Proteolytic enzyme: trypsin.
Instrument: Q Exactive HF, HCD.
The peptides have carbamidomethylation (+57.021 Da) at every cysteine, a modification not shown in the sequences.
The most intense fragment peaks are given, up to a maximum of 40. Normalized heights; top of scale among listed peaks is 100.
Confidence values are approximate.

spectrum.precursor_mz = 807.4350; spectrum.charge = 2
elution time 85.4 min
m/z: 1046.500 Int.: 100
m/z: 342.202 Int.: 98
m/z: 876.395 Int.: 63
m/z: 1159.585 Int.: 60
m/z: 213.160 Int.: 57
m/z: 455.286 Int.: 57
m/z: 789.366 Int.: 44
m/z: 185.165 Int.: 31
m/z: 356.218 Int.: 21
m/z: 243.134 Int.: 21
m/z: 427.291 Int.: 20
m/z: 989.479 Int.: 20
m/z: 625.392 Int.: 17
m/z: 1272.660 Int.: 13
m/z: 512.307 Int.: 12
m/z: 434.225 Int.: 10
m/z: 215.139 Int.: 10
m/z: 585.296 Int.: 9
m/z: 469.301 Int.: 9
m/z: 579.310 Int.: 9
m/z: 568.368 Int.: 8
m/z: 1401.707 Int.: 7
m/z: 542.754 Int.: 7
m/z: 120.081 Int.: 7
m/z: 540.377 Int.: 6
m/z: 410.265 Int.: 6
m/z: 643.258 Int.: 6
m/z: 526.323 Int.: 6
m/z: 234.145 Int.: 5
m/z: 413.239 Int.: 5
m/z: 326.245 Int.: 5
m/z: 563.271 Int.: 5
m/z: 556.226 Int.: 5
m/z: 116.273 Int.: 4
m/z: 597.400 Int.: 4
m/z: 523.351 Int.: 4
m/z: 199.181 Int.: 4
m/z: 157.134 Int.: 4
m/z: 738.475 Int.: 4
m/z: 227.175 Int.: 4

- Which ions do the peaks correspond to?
  1046.500 (y(10)), 342.202 (b(3)), 876.395 (y(8)), 1159.585 (y(11)), 213.160 (b(2)), 455.286 (b(4)), 789.366 (y(7)), 185.165 (a(2)), 356.218 (LEI internal), 243.134 (LE internal), 427.291 (a(4)), 989.479 (y(9)), 625.392 (b(6)), 1272.660 (y(12)), 434.225 (y(4)), 215.139 (LE-CO internal), 469.301 (LEII internal), 568.368 (b(5)), 1401.707 (y(13)), 540.377 (a(5)), 643.258 (PEEAES internal), 234.145 (y(2)), 413.239 (EIIG internal), 563.271 (y(5)), 556.226 (PEEAE internal), 597.400 (a(6)), 199.181 (II-CO internal), 738.475 (b(7)), 227.175 (II internal)

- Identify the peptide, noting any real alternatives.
  VLEIIGISPEEAESK [0.99]

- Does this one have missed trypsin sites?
  No.

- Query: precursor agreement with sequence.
  theoretical_mz=807.4353; error=-0.3 ppm.

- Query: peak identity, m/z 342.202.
  The signal at m/z 342.202 corresponds to b(3), namely the first 3 residues (VLE), charge 1+.

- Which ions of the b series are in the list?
  b2, b3, b4, b5, b6 and b7.